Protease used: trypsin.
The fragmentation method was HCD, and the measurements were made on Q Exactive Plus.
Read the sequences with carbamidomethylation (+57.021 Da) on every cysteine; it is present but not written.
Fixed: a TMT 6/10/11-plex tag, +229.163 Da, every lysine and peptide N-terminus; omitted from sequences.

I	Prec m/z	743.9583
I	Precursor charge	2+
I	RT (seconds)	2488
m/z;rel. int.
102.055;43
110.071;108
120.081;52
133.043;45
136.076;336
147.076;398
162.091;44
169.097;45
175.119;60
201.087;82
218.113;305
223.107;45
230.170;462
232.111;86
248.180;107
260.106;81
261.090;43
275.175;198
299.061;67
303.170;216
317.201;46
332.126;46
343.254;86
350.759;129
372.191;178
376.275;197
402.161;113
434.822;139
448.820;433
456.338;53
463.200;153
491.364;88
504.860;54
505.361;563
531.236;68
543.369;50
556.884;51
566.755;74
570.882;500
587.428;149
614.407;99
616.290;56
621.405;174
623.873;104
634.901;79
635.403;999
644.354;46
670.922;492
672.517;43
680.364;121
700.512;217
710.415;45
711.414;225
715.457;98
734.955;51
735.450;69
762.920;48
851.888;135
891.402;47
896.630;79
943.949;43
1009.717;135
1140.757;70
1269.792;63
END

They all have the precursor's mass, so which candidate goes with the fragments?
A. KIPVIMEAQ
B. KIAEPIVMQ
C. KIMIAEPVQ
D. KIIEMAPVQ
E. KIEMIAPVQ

A, i.e. KIPVIMEAQ. Matches (b and y ions) = 13 for A, 4 for B, 4 for C, 4 for D and 4 for E.

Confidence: 99%
Explained peaks: 635.403 is b(7) 2+, 505.361 is b(5) 2+, 570.882 is b(6) 2+, 670.922 is b(8) 2+, 230.170 is intact tag, 448.820 is b(4) 2+, 147.076 is y(1), 218.113 is y(2), 700.512 is b(2), 587.428 is b(1), 1009.717 is b(5), 201.087 is y(2)-NH3, 896.630 is b(4), 1140.757 is b(6), 735.450 is precursor-H2O 2+ isotope, 1269.792 is b(7), 734.955 is precursor-H2O 2+, 332.126 is MEA internal, 102.055 is immonium E, 672.517 is a(2), 261.090 is ME internal